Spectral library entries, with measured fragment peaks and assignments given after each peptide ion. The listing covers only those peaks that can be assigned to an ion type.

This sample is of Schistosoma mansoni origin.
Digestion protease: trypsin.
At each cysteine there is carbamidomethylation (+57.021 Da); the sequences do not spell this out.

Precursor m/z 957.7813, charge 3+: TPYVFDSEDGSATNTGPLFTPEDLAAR
198.087; 0.03 (internal-TN-H2O) | 199.108; 0.15 (b2) | 211.144; 0.16 (internal-PL) | 216.098; 0.08 (internal-TN) | 221.129; 0.05 (internal-FT-CO) | 233.129; 0.06 (internal-PY-CO) | 249.124; 0.05 (internal-FT) | 256.129; 0.02 (internal-TGP)
261.124; 0.07 (internal-PY) | 268.166; 0.03 (internal-GPL) | 317.193; 0.03 (y3) | 342.130; 0.05 (internal-PED) | 358.213; 0.03 (internal-PLF) | 360.192; 0.06 (internal-PYV) | 362.171; 0.18 (b3) | 430.277; 0.30 (y4)
433.245; 0.07 (a4) | 461.239; 0.18 (b4) | 545.305; 0.10 (y5) | 622.288; 0.04 (internal-PYVFD) | 674.349; 0.03 (y6) | 723.335; 0.06 (b6) | 771.399; 0.98 (y7) | 828.417; 0.15 (y16-H2O++)
872.445; 1.00 (y8) | 921.394; 0.02 (b8-H2O) | 1001.506; 0.05 (y9-H2O) | 1019.515; 0.85 (y9) | 1054.432; 0.05 (b9) | 1132.603; 0.14 (y10) | 1180.472; 0.14 (b11-H2O) | 1212.632; 0.03 (y11-NH3)
1229.649; 0.91 (y11) | 1251.509; 0.07 (b12-H2O) | 1286.672; 0.50 (y12) | 1387.720; 0.11 (y13) | 1501.755; 0.03 (y14)
ID confidence: secure, 99%

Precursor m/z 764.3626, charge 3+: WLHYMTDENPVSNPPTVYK
169.134; 0.15 (internal-PV-CO) | 197.129; 0.06 (internal-PV) | 278.150; 0.02 (internal-PPT-H2O) | 284.161; 0.05 (internal-PVS) | 296.161; 0.04 (internal-PPT) | 301.130; 0.06 (internal-HY) | 310.175; 0.08 (y2) | 395.228; 0.09 (internal-PPTV)
409.246; 0.02 (y3) | 437.229; 0.16 (b3) | 558.294; 0.03 (internal-PPTVY) | 600.296; 0.07 (b4) | 607.348; 0.11 (y5) | 686.388; 0.09 (y6-H2O) | 704.398; 1.00 (y6) | 731.336; 0.11 (b5)
818.438; 0.10 (y7) | 905.472; 0.72 (y8) | 947.407; 0.15 (b7) | 1004.543; 0.05 (y9) | 1076.450; 0.22 (b8) | 1101.592; 0.08 (y10) | 1173.464; 0.11 (b9-NH3) | 1190.492; 0.57 (b9)
ID confidence: secure, 99%

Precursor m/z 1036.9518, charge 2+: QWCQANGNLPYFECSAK
147.113; 0.03 (y1) | 159.092; 0.02 (W immonium) | 261.124; 0.03 (internal-PY) | 287.151; 0.09 (a2) | 289.097; 0.13 (internal-CQ) | 297.135; 0.03 (b2-H2O) | 298.118; 0.05 (b2-NH3) | 315.147; 0.02 (b2)
458.151; 0.14 (b3-NH3) | 465.213; 0.18 (y4) | 475.177; 0.08 (b3) | 537.234; 0.03 (internal-PYFE) | 586.208; 0.04 (b4-NH3) | 594.256; 0.09 (y5) | 657.246; 0.04 (b5-NH3) | 741.326; 0.20 (y6)
904.382; 0.04 (y7) | 942.352; 0.04 (b8-NH3) | 1001.439; 1.00 (y8) | 1055.447; 0.05 (b9-NH3) | 1114.526; 0.09 (y9) | 1285.582; 0.14 (y11) | 1399.636; 0.05 (y12)
ID confidence: secure, 99%

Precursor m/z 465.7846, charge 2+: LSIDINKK
84.081; 0.10 (K-NH3 immonium) | 86.097; 1.00 (L/I immonium) | 87.056; 0.04 (N immonium) | 129.102; 0.16 (y1-H2O) | 130.086; 0.03 (y1-NH3) | 147.113; 0.11 (y1) | 173.128; 0.25 (a2) | 183.113; 0.05 (b2-H2O)
201.123; 0.18 (b2) | 228.134; 0.03 (internal-IN) | 229.118; 0.05 (internal-ID) | 243.145; 0.08 (internal-NK) | 275.207; 0.06 (y2) | 316.150; 0.06 (internal-SID) | 343.161; 0.02 (internal-DIN) | 372.224; 0.02 (y3-NH3)
389.253; 0.08 (y3) | 502.336; 0.07 (y4) | 617.359; 0.14 (y5) | 730.448; 0.08 (y6) | 817.475; 0.09 (y7)
ID confidence: secure, 99%